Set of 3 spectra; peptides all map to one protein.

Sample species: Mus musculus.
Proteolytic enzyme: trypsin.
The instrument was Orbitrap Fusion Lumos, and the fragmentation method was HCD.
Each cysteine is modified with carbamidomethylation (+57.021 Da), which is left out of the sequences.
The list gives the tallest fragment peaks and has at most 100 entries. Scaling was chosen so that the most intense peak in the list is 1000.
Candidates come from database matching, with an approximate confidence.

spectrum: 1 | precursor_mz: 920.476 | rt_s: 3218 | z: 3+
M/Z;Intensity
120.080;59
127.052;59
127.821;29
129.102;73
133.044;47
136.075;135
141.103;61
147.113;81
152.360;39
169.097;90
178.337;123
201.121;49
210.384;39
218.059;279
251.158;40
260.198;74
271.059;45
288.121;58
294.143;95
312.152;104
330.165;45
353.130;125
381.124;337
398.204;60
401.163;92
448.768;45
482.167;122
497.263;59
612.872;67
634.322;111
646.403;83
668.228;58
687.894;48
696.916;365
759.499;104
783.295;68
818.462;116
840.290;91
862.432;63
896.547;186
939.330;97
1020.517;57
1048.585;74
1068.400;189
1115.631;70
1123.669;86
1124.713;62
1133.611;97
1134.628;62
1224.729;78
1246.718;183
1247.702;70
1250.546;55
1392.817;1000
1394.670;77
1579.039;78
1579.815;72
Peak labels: {"y1 +K": 147.113, "y2 +L": 260.198, "y6": 646.403, "y7 +L": 759.499, "y8 +H": 896.547, "y11 +GAV": 1123.669, "y12 +T": 1224.729, "y12^2": 612.872, "y14 +PA": 1392.817, "y14^2": 696.916, "b2 +CG": 218.059, "b3 +Y": 381.124, "b4 +T": 482.167, "b6 +GE": 668.228, "b8 +DG": 840.290, "b10 +VE": 1068.400, "y1-18": 129.102, "a1": 133.044, "a3": 353.130, "internal PA-28": 141.103, "internal PA": 169.097, "internal TGE": 288.121, "internal EIS-18": 312.152, "internal EIS": 330.165, "internal PATGA": 398.204, "internal EDGV": 401.163, "imm(Y)": 136.075}
Sequence: CGYTGEDGVEISVPATGAVHLATTLLK
How sure: 90%

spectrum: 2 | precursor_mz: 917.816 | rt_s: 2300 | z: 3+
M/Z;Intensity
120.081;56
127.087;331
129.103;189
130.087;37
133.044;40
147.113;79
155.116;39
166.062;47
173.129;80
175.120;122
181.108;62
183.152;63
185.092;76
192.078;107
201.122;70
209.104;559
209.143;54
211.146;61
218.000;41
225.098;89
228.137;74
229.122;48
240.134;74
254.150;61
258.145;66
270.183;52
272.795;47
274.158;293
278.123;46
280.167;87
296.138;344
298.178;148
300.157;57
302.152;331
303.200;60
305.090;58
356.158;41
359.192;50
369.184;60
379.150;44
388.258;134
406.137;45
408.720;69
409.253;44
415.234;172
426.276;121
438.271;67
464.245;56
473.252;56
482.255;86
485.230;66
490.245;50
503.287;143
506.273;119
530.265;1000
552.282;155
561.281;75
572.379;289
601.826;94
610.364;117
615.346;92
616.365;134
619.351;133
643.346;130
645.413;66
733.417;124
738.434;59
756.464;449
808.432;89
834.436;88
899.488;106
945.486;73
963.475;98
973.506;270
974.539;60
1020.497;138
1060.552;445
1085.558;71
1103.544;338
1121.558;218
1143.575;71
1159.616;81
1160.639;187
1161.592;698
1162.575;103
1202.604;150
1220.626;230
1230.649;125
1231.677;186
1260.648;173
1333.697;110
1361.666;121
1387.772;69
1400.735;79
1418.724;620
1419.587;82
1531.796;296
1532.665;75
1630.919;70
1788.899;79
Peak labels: {"y1 +K": 147.113, "y5": 572.379, "y7 +PS": 756.464, "y9 +GC": 973.506, "y10 +S": 1060.552, "y11 +T": 1161.592, "y12 +V": 1260.648, "y14 +GT": 1418.724, "y15 +I": 1531.796, "b2 +AH": 209.104, "b3 +S": 296.138, "b5 +PI": 506.273, "b6 +L": 619.351, "b8 +NT": 834.436, "b9 +E": 963.475, "b9^2": 482.255, "b10 +G": 1020.497, "b11 +T": 1121.558, "b11^2": 561.281, "b12 +V": 1220.626, "b13 +I": 1333.697, "y1-18": 129.103, "y1-17": 130.087, "y11-18": 1143.575, "y14-18": 1400.735, "b3-18": 278.123, "b8-18^2": 408.720, "b9-18": 945.486, "b9-18^2": 473.252, "b11-18": 1103.544, "b11-18^2": 552.282, "b12-18": 1202.604, "a2": 181.108, "internal TV-28": 173.129, "internal SP": 185.092, "internal TV": 201.122, "internal PI": 211.146, "internal HS": 225.098, "internal GTV-18": 240.134, "internal GTV": 258.145, "internal VIG": 270.183, "internal SPI-18": 280.167, "internal SPI": 298.178, "internal SGC": 305.090, "internal GTVT": 359.192, "internal TSGC": 406.137, "internal PILN": 438.271, "imm(C(cam))": 133.044}
Sequence: AHSPILNTEGTVIGTVTSGCPSPSLKK
How sure: 99%

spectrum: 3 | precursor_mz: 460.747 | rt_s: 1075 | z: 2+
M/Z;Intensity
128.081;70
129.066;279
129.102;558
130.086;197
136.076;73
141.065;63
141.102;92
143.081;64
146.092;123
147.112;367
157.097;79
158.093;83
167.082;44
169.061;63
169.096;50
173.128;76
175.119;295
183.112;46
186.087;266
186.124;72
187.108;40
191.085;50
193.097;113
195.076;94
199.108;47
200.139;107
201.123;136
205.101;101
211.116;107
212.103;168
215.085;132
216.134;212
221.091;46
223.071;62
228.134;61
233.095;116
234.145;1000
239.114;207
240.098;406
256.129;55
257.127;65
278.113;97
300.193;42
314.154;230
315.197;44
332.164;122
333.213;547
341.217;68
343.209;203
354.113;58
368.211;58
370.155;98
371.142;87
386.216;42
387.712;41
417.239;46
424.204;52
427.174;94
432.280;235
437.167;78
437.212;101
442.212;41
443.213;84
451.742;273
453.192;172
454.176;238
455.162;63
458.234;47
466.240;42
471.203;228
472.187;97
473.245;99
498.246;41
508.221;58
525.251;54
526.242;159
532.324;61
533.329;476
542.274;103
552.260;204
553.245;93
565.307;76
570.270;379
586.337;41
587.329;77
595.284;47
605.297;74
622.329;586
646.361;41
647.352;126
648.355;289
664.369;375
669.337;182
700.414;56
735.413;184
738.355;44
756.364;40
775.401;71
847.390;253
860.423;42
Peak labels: {"y1 +K": 147.112, "y2 +S": 234.145, "y3 +V": 333.213, "y4 +V": 432.280, "y5 +T": 533.329, "y6 +M": 664.369, "b2 +QQ": 257.127, "y1-18": 129.102, "y1-17": 130.086, "y2-18": 216.134, "y6-18": 646.361, "y7-17": 775.401, "y7-18^2": 387.712, "b2-18": 239.114, "b2-17": 240.098, "b3-18": 370.155, "b3-17": 371.142, "b4-18": 471.203, "b4-17": 472.187, "b5-18": 570.270, "b6-18": 669.337, "b7-18": 756.364, "p-18^2": 451.742, "internal VS-18": 169.096, "internal TV-28": 173.128, "internal TV-18": 183.112, "internal VS": 187.108, "internal TV": 201.123, "internal MT-28": 205.101, "internal MT-18": 215.085, "internal MT": 233.095, "internal TVV": 300.193, "internal MTV-18": 314.154, "internal MTV": 332.164}
Sequence: QQMTVVSK
How sure: 99%

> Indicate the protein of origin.
Aminomethyltransferase, mitochondrial (Amt, Q8CFA2).

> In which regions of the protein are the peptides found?
CGYTGEDGVEISVPATGAVHLATTLLK (223-249), AHSPILNTEGTVIGTVTSGCPSPSLKK (332-358), QQMTVVSK (384-391).

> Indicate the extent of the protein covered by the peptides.
The peptides cover 62 of the 403 residues, i.e. 15%.